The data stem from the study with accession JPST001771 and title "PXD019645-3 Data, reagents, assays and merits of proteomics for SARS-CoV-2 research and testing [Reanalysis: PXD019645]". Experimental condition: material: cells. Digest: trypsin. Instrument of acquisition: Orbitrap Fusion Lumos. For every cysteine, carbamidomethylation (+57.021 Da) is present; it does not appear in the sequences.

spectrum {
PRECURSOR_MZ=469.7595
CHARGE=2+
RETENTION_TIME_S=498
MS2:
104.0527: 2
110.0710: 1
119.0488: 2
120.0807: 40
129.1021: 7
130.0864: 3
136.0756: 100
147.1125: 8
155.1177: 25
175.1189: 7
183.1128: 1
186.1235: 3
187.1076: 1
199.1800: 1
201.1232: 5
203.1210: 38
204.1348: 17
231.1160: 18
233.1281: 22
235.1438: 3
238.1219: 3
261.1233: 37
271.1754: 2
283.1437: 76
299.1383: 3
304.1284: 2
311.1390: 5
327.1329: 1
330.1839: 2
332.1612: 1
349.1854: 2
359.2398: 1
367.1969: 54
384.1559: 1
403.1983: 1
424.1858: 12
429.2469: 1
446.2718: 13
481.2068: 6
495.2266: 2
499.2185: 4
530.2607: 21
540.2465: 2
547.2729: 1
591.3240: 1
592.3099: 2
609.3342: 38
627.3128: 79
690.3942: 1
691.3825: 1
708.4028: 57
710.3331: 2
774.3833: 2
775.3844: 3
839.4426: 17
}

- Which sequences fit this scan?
  * VMVYSALR | 99%

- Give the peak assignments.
  175.1189 -> y1, 359.2398 -> y3, 446.2718 -> y4, 609.3342 -> y5, 708.4028 -> y6, 839.4426 -> y7, 231.1160 -> b2, 330.1839 -> b3, 271.1754 -> y2-NH3, 429.2469 -> y4-NH3, 591.3240 -> y5-H2O, 592.3099 -> y5-NH3, 690.3942 -> y6-H2O, 691.3825 -> y6-NH3, 203.1210 -> a2, 104.0527 -> imm M, 136.0756 -> imm Y